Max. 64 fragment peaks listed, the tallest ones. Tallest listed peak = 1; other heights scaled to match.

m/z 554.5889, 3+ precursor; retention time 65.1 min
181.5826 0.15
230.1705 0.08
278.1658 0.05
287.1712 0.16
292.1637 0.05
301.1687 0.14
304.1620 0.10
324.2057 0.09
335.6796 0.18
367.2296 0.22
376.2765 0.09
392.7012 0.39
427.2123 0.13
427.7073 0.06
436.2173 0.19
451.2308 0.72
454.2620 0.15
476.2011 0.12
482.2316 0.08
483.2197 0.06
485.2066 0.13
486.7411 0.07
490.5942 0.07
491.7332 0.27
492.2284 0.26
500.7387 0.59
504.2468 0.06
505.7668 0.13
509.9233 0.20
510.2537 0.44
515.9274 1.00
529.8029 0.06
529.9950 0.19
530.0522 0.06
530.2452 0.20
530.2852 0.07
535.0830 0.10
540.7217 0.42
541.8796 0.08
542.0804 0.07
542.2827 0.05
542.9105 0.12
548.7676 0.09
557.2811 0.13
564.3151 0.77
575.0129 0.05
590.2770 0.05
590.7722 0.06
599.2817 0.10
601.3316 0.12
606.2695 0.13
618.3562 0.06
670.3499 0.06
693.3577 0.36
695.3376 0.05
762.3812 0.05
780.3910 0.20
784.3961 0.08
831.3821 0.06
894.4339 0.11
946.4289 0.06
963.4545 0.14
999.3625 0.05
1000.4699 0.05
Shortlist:
1. (tmt)-HSFS(ph)NSEIFER (0.99)
Mods: a TMT 6/10/11-plex tag on the N-terminus and phosphorylation on S4
Elemental formula: C67[13C]4H106N18[15N]O25P
Monoisotopic mass: 1660.7449 Da
Intensity explained: 56%
Bond coverage: 9 of 10
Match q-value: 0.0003
Source protein: Merozoite surface protein P38 (PFS38, Q8I423)
Residues: 311-321
Peak annotations:
230.1705	cleaved tag
292.1637	b(3)-H2O++
301.1687	b(3)++
304.1620	y(2)
335.6796	b(4)-H3PO4++
367.2296	b(1)
392.7012	b(5)-H3PO4++
436.2173	b(6)-H3PO4++
451.2308	y(3)
454.2620	b(2)
476.2011	b(6)-H2O++
482.2316	y(8)-H3PO4++
485.2066	b(6)++
500.7387	b(7)-H3PO4++
540.7217	b(7)-H2O++
557.2811	b(8)-H3PO4++
564.3151	y(4)
599.2817	y(10)-H3PO4++
601.3316	b(3)
606.2695	b(8)++
670.3499	b(4)-H3PO4
693.3577	y(5)
695.3376	b(10)-H3PO4++
762.3812	y(6)-H2O
780.3910	y(6)
784.3961	b(5)-H3PO4
831.3821	p++
894.4339	y(7)
963.4545	y(8)-H3PO4
1000.4699	b(7)-H3PO4

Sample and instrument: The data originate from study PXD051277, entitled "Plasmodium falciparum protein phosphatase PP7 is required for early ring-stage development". This one is from Plasmodium falciparum 3D7. Proteolytic enzyme: trypsin. Acquired on Orbitrap Eclipse with CID.